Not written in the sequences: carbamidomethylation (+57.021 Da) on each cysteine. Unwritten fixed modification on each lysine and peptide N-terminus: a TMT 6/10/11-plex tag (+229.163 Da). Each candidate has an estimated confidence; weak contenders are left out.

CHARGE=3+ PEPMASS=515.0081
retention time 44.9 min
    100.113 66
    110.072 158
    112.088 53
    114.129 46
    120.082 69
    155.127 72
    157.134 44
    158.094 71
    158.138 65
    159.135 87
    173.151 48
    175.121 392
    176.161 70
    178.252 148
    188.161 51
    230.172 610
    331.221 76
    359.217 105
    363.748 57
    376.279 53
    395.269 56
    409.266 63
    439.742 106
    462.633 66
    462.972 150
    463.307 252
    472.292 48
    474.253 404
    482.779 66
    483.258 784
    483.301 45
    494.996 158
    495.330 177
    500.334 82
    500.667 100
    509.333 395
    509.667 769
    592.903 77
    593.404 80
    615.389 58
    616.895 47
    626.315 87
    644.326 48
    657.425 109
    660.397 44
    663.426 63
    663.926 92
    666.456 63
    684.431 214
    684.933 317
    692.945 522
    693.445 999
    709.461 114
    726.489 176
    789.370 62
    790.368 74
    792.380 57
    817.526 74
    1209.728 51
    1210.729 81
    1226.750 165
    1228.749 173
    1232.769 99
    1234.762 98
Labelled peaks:
y1 +R	175.121
y4 +PPK	726.489
y4++	363.748
y6++ +TK	592.903
b1 +E	359.217
b3 +TK	817.526
b3++	409.266
y1-NH3	158.094
y4-NH3	709.461
a1	331.221
prec-NH3+++	509.333
imm. R-NH3	112.088
cleaved tag	230.172
y6++ M+1	593.404
Candidate sequences: {"ETKPPKR": "low"}

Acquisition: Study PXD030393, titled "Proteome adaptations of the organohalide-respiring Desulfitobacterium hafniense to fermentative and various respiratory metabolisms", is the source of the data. This one is from Desulfitobacterium hafniense DCB-2. Sample conditions: strain: DCB-2; material: cells; extract: OFF-Gel peptide fraction; fraction: 12. The peptides come from proteins digested with trypsin. Which instrument and fragmentation? Orbitrap Fusion Lumos and HCD.